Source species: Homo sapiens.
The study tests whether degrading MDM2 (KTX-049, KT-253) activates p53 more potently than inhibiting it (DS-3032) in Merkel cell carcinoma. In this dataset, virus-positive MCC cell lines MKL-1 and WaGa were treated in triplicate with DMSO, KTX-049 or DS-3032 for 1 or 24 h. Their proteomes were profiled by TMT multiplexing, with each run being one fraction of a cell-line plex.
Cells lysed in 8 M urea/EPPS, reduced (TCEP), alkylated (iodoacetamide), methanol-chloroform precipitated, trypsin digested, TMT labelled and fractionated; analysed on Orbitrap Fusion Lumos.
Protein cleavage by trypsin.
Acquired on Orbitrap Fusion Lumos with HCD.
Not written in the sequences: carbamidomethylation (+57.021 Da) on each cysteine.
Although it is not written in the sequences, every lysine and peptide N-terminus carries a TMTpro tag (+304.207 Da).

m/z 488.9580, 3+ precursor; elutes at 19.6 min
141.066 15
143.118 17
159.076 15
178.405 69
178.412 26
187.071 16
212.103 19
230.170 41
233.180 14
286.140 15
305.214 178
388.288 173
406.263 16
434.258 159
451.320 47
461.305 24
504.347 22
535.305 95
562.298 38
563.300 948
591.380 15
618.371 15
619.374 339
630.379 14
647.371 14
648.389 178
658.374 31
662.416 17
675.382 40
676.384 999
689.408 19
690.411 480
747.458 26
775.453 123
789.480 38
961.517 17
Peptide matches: unidentified